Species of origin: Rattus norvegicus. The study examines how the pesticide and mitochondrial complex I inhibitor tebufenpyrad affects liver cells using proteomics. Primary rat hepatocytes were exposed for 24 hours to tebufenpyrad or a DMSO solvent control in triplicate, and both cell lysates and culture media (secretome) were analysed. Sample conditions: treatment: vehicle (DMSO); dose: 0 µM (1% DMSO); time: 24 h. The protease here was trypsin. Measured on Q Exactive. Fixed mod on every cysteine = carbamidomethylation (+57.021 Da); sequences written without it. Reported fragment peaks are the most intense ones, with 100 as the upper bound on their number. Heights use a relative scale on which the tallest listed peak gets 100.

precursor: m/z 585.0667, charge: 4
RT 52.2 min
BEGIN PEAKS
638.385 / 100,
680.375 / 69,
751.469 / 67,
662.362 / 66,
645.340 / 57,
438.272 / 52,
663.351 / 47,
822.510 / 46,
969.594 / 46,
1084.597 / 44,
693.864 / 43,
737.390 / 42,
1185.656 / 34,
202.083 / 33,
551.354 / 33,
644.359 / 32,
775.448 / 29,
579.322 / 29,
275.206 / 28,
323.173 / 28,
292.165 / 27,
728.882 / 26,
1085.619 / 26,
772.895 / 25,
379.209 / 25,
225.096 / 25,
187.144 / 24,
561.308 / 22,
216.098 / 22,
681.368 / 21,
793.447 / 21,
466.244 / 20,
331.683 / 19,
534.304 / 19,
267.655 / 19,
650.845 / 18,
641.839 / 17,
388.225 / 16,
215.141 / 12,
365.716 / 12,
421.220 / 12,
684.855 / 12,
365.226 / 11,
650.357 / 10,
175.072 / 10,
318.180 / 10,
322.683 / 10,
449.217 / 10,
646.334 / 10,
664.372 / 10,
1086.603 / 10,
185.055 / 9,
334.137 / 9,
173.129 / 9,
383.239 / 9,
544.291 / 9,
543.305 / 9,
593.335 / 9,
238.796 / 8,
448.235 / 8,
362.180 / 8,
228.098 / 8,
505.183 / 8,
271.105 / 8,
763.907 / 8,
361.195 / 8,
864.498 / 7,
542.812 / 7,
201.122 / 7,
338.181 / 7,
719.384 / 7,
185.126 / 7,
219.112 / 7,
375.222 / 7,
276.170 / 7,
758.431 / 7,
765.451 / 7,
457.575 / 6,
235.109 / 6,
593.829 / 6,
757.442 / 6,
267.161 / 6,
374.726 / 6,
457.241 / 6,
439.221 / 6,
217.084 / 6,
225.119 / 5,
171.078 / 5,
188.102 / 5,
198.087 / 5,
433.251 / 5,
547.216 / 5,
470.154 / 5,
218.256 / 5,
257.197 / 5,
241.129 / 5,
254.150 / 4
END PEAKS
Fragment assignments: 275.206 y2 +KK, 438.272 y3 +Y, 551.354 y4 +L, 638.385 y5 +S, 751.469 y6 +L, 822.510 y7 +A, 969.594 y8 +F, 1084.597 y9 +D, 542.812 y9++, 1185.656 y10 +T, 593.335 y10++, 650.357 y11++ +N, 693.864 y12++ +S, 737.390 y13++ +S, 772.895 y14++ +A, 379.209 b3 +QLH, 466.244 b4 +S, 579.322 b5 +L, 680.375 b6 +T, 793.447 b7 +L, 864.498 b8 +A, 257.197 y2-H2O, 641.839 y11-NH3++, 684.855 y12-H2O++, 728.882 y13-NH3++, 763.907 y14-H2O++, 361.195 b3-H2O, 362.180 b3-NH3, 448.235 b4-H2O, 449.217 b4-NH3, 561.308 b5-H2O, 662.362 b6-H2O, 663.351 b6-NH3, 331.683 b6-H2O++, 775.448 b7-H2O, 388.225 b7-H2O++, 173.129 internal SL-CO, 175.072 internal SS, 187.144 internal LT-CO, 188.102 internal NT-CO, 198.087 internal NT-H2O, 201.122 internal SL, 202.083 internal SN, 215.141 internal LT, 216.098 internal NT, 217.084 internal TD, 219.112 internal FA, 225.096 internal HS, 292.165 internal YK, 334.137 internal DFA, 338.181 internal LHS
Proposed sequence: QLHSLTLASSNTDFALSLYKK (firm)
Modifications: none
Calculated mass: 2336.2376 Da
Explained intensity: 72%
Cleavages seen: 17 of 20
From protein: Serine protease inhibitor A3L (Serpina3l, P05544)
Organism: Rattus norvegicus
Precursor neutral mass: 2336.238 Da